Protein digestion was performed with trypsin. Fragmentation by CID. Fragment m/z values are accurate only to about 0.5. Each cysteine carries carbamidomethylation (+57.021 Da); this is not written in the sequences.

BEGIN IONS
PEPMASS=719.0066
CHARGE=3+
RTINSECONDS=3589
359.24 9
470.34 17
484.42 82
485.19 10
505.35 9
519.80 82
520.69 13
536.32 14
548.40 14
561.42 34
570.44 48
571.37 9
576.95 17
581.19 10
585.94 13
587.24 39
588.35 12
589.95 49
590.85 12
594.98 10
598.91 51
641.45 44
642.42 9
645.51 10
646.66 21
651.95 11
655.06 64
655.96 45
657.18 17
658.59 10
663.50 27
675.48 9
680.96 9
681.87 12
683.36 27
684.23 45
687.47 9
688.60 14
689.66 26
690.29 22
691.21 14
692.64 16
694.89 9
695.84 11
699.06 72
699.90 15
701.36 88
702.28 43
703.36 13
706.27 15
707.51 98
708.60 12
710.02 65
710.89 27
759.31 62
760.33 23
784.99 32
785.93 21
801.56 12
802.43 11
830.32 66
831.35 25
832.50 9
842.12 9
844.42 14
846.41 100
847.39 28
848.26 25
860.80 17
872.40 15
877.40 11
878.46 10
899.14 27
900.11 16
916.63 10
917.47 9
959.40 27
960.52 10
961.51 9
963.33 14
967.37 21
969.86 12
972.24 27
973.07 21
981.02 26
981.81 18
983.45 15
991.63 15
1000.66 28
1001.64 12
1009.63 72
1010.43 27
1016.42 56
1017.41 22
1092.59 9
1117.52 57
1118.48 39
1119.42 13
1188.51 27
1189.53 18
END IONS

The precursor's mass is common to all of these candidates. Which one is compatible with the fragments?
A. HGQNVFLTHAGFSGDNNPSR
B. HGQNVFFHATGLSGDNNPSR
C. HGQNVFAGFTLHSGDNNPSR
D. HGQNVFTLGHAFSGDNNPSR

HGQNVFFHATGLSGDNNPSR (B).

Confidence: 0.99
Fragment ions: 359.24 = y3; 587.24 = y5; 702.28 = y6; 759.31 = y7; 846.41 = y8; 959.40 = y9; 1016.42 = y10; 1117.52 = y11; 1188.51 = y12; 594.98 = y12^2+; 663.50 = y13^2+; 981.02 = y18^2+; 1009.63 = y19^2+; 536.32 = b5; 683.36 = b6; 830.32 = b7; 967.37 = b8; 484.42 = b8^2+; 519.80 = b9^2+; 570.44 = b10^2+; 598.91 = b11^2+; 699.06 = b13^2+; 784.99 = b15^2+; 842.12 = b16^2+; 899.14 = b17^2+; 588.35 = y5 isotope; 703.36 = y6 isotope; 760.33 = y7 isotope; 831.35 = b7 isotope; 847.39 = y8 isotope; 960.52 = y9 isotope; 1017.41 = y10 isotope; 1118.48 = y11 isotope; 1189.53 = y12 isotope